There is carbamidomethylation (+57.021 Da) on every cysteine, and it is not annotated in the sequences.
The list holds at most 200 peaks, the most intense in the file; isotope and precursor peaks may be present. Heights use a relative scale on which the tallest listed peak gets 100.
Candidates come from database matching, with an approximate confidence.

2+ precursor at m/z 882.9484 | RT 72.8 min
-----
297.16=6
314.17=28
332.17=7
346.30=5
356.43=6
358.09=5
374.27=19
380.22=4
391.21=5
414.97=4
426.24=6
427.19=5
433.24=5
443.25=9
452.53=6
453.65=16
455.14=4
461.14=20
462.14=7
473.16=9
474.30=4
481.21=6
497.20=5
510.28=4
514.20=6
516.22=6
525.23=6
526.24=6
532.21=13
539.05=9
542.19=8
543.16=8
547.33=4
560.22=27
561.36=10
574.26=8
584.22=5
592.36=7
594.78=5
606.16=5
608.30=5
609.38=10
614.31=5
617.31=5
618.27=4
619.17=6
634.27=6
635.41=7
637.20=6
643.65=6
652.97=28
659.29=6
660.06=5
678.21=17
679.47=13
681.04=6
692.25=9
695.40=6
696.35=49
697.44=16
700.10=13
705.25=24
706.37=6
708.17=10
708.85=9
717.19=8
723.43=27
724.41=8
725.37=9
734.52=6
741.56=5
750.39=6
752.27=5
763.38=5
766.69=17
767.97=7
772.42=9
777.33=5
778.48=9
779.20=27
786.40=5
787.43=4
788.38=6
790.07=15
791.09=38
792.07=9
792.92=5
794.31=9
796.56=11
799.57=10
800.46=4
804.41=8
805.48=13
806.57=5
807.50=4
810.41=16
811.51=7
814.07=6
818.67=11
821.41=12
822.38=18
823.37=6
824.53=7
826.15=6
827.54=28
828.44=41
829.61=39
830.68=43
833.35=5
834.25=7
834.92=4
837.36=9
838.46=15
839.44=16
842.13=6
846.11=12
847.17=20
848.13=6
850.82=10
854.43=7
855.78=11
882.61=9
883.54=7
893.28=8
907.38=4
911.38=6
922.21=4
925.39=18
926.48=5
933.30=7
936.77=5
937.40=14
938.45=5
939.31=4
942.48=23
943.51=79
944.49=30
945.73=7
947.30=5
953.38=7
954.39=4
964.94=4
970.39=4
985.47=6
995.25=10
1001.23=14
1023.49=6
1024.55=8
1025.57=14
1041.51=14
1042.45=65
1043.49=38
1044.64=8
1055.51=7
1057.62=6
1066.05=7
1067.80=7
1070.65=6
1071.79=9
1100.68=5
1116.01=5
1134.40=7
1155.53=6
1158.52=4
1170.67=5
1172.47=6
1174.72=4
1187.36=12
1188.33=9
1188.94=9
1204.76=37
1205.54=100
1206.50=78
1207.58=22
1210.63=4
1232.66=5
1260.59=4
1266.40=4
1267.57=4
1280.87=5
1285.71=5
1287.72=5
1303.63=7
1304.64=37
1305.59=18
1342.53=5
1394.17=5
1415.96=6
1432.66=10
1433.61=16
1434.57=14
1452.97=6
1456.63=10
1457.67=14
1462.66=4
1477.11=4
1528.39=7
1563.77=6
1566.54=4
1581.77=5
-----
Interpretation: SPFEVYVDK[Label:2H(4)]SQGDASK[Label:2H(4)]
Probability correct: 99%
PTMs: a SILAC label on K9 and a SILAC label on K16
Elemental formula: C77H109[2H]8N19O28
Monoisotopic mass: 1763.8818 Da
Bond coverage: 12 of 15
Protein: Filamin-A (FLNA, P21333)
Position in protein: 368-383
Organism: Homo sapiens
Observed mass: 1763.882 Da
Order not fixed by the main ion series: G12-D13, A14-K16
Peak identities: 314.17 = b3-H2O, 332.17 = b3, 433.24 = a4, 461.14 = b4, 462.14 = b4 isotope, 481.21 = y5, 532.21 = a5, 542.19 = b5-H2O, 560.22 = b5, 561.36 = b5 isotope, 609.38 = y6, 652.97 = y12++, 696.35 = y7, 697.44 = y7 isotope, 705.25 = b6-H2O, 706.37 = b6-H2O isotope, 723.43 = b6, 724.41 = b6 isotope, 791.09 = y14++, 794.31 = a7, 804.41 = b7-H2O, 810.41 = y8-H2O, 811.51 = y8-H2O isotope, 822.38 = b7, 823.37 = b7 isotope, 828.44 = y8, 839.44 = y15++, 925.39 = y9-H2O, 937.40 = b8, 938.45 = b8 isotope, 943.51 = y9, 944.49 = y9 isotope, 1024.55 = y10-H2O, 1041.51 = a9, 1042.45 = y10, 1043.49 = y10 isotope, 1205.54 = y11, 1206.50 = y11 isotope, 1267.57 = b11-NH3, 1304.64 = y12, 1305.59 = y12 isotope, 1433.61 = y13, 1434.57 = y13 isotope, 1456.63 = b13, 1563.77 = y14-NH3

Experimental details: Biological source: Homo sapiens. Sample details: strain: RPE-1; material: cell lysate; extract: GFP nanotrap immunoprecipitation; silac channels: GFP (light), GFP-SNX3 (medium), GFP-SNX12 (heavy). Digestion protease: trypsin. Spectra were acquired by CID fragmentation; the instrument was LTQ Orbitrap Velos. The fragment scans are low resolution (about ±0.5 m/z).